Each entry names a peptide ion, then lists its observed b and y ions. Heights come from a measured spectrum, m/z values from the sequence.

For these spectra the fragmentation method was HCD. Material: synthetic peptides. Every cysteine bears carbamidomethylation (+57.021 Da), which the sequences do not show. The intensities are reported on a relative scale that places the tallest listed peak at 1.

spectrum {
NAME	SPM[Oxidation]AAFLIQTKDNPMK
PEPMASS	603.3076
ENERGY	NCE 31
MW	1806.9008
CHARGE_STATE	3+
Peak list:
147.113 : 0.63 "y1" / 185.092 : 0.50 "b2" / 245.128 : 0.08 "y4 2+" / 278.153 : 0.13 "y2" /
375.206 : 0.36 "y3" / 403.165 : 0.23 "b4" / 474.202 : 0.31 "b5" / 481.242 : 0.08 "y8 2+" /
489.249 : 0.29 "y4" / 537.784 : 0.36 "y9 2+" / 594.326 : 0.47 "y10 2+" / 604.276 : 0.33 "y5" /
621.270 : 0.46 "b6" / 660.337 : 0.13 "b12 2+" / 667.860 : 0.62 "y11 2+" / 703.379 : 0.73 "y12 2+" /
717.358 : 0.14 "b13 2+" / 732.371 : 0.39 "y6" / 734.354 : 0.69 "b7" / 738.898 : 0.83 "y13 2+" /
812.415 : 0.63 "y14 2+" / 833.419 : 1.00 "y7" / 847.438 : 0.30 "b8" / 961.477 : 0.97 "y8" /
1074.561 : 0.49 "y9" / 1187.645 : 0.12 "y10"
}

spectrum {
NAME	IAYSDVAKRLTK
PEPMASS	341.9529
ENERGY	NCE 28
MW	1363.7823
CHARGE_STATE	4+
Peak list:
147.113 : 0.25 "y1" / 185.128 : 0.08 "b2" / 358.742 : 0.16 "y6 2+" / 408.277 : 0.32 "y7 2+" /
465.790 : 0.14 "y8 2+" / 509.306 : 1.00 "y9 2+" / 517.346 : 0.09 "y4" / 590.838 : 0.24 "y10 2+" /
645.441 : 0.13 "y5" / 716.478 : 0.31 "y6" / 815.546 : 0.09 "y7"
}

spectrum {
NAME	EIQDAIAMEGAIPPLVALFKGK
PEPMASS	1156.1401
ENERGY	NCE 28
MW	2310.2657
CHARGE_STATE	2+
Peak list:
479.298 : 0.03 "y4" / 486.219 : 0.03 "b4" / 557.257 : 0.23 "b5" / 592.382 : 0.04 "y5" /
663.419 : 0.07 "y6" / 670.341 : 0.17 "b6" / 741.378 : 0.16 "b7" / 872.418 : 0.08 "b8" /
913.534 : 0.03 "y18 2+" / 1001.461 : 0.11 "b9" / 1035.077 : 0.04 "y20 2+" / 1058.482 : 0.08 "b10" /
1069.677 : 1.00 "y10" / 1129.519 : 0.20 "b11" / 1182.761 : 0.12 "y11" / 1242.604 : 0.11 "b12" /
1253.798 : 0.05 "y12" / 1310.819 : 0.25 "y13" / 1439.862 : 0.22 "y14" / 1570.903 : 0.15 "y15" /
1641.940 : 0.24 "y16" / 1755.024 : 0.04 "y17"
}

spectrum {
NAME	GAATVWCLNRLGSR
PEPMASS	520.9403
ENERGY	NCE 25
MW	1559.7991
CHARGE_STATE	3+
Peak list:
129.066 : 0.10 "b2" / 175.119 : 0.01 "y1" / 200.103 : 0.08 "b3" / 294.682 : 0.01 "y5 2+" /
301.151 : 0.06 "b4" / 319.172 : 0.01 "y3" / 351.704 : 0.02 "y6 2+" / 400.219 : 0.03 "b5" /
408.246 : 0.02 "y7 2+" / 432.257 : 0.01 "y4" / 488.261 : 0.13 "y8 2+" / 565.282 : 0.01 "b10 2+" /
581.301 : 1.00 "y9 2+" / 586.298 : 0.01 "b6" / 630.835 : 0.51 "y10 2+" / 681.359 : 0.48 "y11 2+" /
702.401 : 0.04 "y6" / 716.878 : 0.41 "y12 2+" / 815.485 : 0.01 "y7"
}

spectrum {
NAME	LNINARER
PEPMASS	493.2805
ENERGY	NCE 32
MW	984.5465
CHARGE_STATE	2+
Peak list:
175.119 : 1.00 "y1" / 228.134 : 0.80 "b2" / 304.162 : 0.07 "y2" / 323.175 : 0.04 "y5 2+" /
341.218 : 0.04 "b3" / 379.717 : 0.19 "y6 2+" / 436.738 : 0.39 "y7 2+" / 455.261 : 0.03 "b4" /
531.300 : 0.06 "y4" / 645.343 : 0.19 "y5" / 682.399 : 0.07 "b6" / 758.427 : 0.11 "y6" /
811.442 : 0.29 "b7" / 872.470 : 0.04 "y7"
}

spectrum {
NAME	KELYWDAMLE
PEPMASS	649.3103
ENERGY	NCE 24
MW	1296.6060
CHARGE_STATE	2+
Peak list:
148.060 : 0.61 "y1" / 258.145 : 0.02 "b2" / 261.145 : 0.82 "y2" / 371.229 : 0.08 "b3" /
392.185 : 0.07 "y3" / 418.203 : 0.01 "b6 2+" / 453.721 : 0.09 "b7 2+" / 463.222 : 0.03 "y4" /
519.242 : 0.08 "b8 2+" / 534.292 : 0.13 "b4" / 575.784 : 0.09 "b9 2+" / 578.249 : 0.04 "y5" /
720.372 : 0.13 "b5" / 764.328 : 0.06 "y6" / 835.398 : 0.07 "b6" / 906.436 : 0.33 "b7" /
927.392 : 0.02 "y7" / 1037.476 : 1.00 "b8" / 1040.476 : 0.01 "y8" / 1150.560 : 0.37 "b9"
}

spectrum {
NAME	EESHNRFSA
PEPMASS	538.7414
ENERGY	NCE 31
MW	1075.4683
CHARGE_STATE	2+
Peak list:
177.087 : 0.21 "y2" / 259.092 : 0.23 "b2" / 366.183 : 0.59 "y6 2+" / 409.699 : 1.00 "y7 2+" /
494.218 : 0.58 "b8 2+" / 594.299 : 0.93 "y5" / 731.358 : 0.63 "y6" / 818.390 : 0.95 "y7"
}

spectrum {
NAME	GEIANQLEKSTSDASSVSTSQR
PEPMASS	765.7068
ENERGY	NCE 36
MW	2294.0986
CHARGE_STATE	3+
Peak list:
175.119 : 0.23 "y1" / 187.071 : 0.36 "b2" / 300.155 : 0.33 "b3" / 371.193 : 0.08 "b4" /
390.210 : 0.10 "y3" / 485.235 : 0.05 "b5" / 491.257 : 0.20 "y4" / 578.289 : 1.00 "y5" /
677.358 : 0.45 "y6" / 720.850 : 0.07 "y14 2+" / 764.390 : 0.52 "y7" / 851.422 : 0.66 "y8" /
922.459 : 0.37 "y9" / 1037.486 : 0.17 "y10" / 1124.518 : 0.30 "y11" / 1225.566 : 0.09 "y12" /
1312.598 : 0.23 "y13" / 1440.693 : 0.07 "y14"
}

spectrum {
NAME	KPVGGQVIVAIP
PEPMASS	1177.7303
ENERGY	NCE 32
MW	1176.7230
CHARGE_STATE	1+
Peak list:
226.155 : 0.07 "b2" / 325.223 : 0.17 "b3" / 382.245 : 0.06 "b4" / 567.325 : 0.24 "b6" /
666.393 : 0.59 "b7" / 779.477 : 0.51 "b8" / 878.546 : 0.44 "b9" / 949.583 : 1.00 "b10" /
1062.667 : 0.86 "b11"
}

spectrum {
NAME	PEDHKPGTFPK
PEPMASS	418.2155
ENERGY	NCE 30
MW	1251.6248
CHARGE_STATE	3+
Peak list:
147.113 : 0.25 "y1" / 227.103 : 0.19 "b2" / 240.098 : 0.06 "b4 2+" / 244.166 : 0.56 "y2" /
304.145 : 0.52 "b5 2+" / 323.682 : 0.63 "y6 2+" / 342.130 : 0.34 "b3" / 381.182 : 0.13 "b7 2+" /
387.729 : 0.09 "y7 2+" / 391.234 : 0.07 "y3" / 456.259 : 0.30 "y8 2+" / 479.188 : 0.12 "b4" /
505.241 : 0.19 "b9 2+" / 513.772 : 0.08 "y9 2+" / 549.303 : 0.21 "y5" / 553.767 : 0.06 "b10 2+" /
578.293 : 0.18 "y10 2+" / 607.283 : 0.13 "b5" / 646.356 : 1.00 "y6" / 774.451 : 0.07 "y7"
}

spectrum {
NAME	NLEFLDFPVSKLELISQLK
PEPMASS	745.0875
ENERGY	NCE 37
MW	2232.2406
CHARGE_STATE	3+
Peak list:
147.113 : 0.40 "y1" / 228.134 : 1.00 "b2" / 260.197 : 0.29 "y2" / 357.177 : 0.49 "b3" /
475.287 : 0.47 "y4" / 579.858 : 0.13 "y10 2+" / 588.372 : 0.13 "y5" / 677.919 : 0.53 "y12 2+" /
701.456 : 0.13 "y6" / 751.453 : 0.30 "y13 2+" / 830.498 : 0.27 "y7" / 943.582 : 0.38 "y8" /
1158.709 : 0.35 "y10" / 1354.830 : 0.50 "y12"
}

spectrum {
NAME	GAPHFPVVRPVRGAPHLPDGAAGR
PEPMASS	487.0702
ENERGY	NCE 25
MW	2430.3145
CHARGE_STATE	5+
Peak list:
129.066 : 0.04 "b2" / 175.119 : 0.02 "y1" / 226.119 : 0.01 "b3" / 232.140 : 0.02 "y2" /
303.178 : 0.07 "y3" / 322.162 : 1.00 "y7 2+" / 363.178 : 0.01 "b4" / 374.215 : 0.02 "y4" /
378.704 : 0.08 "y8 2+" / 431.236 : 0.20 "y5" / 510.246 : 0.02 "b5" / 513.628 : 0.01 "b15 3+" /
546.263 : 0.19 "y6" / 559.315 : 0.74 "b16 3+" / 597.009 : 0.42 "b17 3+" / 643.316 : 0.27 "y7" /
657.383 : 0.04 "b12 2+" / 686.710 : 0.02 "b20 3+" / 690.389 : 0.04 "y20 3+" / 838.468 : 0.08 "b16 2+"
}

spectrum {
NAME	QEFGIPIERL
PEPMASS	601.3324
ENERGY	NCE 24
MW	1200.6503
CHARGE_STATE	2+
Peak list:
132.102 : 0.01 "y1" / 258.108 : 0.12 "b2" / 288.203 : 0.01 "y2" / 314.195 : 0.04 "y5 2+" /
370.737 : 0.01 "y6 2+" / 405.177 : 0.04 "b3" / 417.246 : 0.02 "y3" / 462.198 : 0.04 "b4" /
472.782 : 0.01 "y8 2+" / 535.785 : 0.02 "b9 2+" / 537.303 : 0.01 "y9 2+" / 575.282 : 0.10 "b5" /
627.382 : 1.00 "y5" / 672.335 : 0.01 "b6" / 740.466 : 0.02 "y6" / 785.419 : 0.01 "b7" /
797.488 : 0.09 "y7" / 914.462 : 0.01 "b8" / 944.556 : 0.16 "y8" / 1073.599 : 0.01 "y9"
}

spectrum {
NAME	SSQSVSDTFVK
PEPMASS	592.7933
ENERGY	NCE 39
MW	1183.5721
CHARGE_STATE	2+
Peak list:
147.113 : 0.77 "y1" / 175.071 : 0.43 "b2" / 246.181 : 0.78 "y2" / 303.130 : 0.20 "b3" /
390.162 : 0.14 "b4" / 393.250 : 0.53 "y3" / 494.297 : 0.70 "y4" / 609.324 : 0.26 "y5" /
696.356 : 1.00 "y6" / 795.425 : 0.31 "y7" / 882.457 : 0.52 "y8" / 1010.515 : 0.04 "y9"
}